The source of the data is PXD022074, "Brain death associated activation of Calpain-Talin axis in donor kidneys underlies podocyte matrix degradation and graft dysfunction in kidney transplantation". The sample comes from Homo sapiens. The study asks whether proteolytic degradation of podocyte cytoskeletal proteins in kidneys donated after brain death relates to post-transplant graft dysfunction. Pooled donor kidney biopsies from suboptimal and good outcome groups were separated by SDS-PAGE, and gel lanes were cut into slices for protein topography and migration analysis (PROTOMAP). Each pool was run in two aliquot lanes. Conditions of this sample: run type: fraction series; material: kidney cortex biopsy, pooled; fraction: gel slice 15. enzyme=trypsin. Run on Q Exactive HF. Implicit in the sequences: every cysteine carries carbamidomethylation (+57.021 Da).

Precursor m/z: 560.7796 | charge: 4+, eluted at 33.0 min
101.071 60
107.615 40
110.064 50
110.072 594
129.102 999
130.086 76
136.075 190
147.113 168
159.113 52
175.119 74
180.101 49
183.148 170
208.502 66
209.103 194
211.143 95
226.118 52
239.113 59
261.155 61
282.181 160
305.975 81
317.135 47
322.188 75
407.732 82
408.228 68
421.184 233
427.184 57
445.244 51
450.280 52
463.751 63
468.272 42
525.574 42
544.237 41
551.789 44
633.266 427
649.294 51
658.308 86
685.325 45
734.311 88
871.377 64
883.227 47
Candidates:
  LKAHLM(ox)SQPLAYHTPDCNK	good
PTMs: oxidation on M6 | Monoisotopic mass: 2239.0878 Da | Error: +0.7 ppm | Explained intensity: 83% | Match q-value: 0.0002 | Protein match: Betaine--homocysteine S-methyltransferase 1 (BHMT, Q93088) | Species: Homo sapiens | Order not fixed by the main ion series: L1-H4, L5-Q8, P9-Y12, P15-D16
Peak annotations:
147.113  y1
261.155  y2
421.184  y3
633.266  y5
317.135  y5²⁺
734.311  y6
871.377  y7
658.308  y11²⁺
450.280  b4
129.102  y1-H2O
130.086  y1-NH3
427.184  y7-H2O²⁺
544.237  y9-H2O²⁺
649.294  y11-H2O²⁺
183.148  internal PL-CO
209.103  internal AH
211.143  internal PL
226.118  internal QP
239.113  internal HT
282.181  internal PLA
322.188  internal AHL
445.244  internal PLAY
101.071  imm(Q)
110.072  imm(H)
136.075  imm(Y)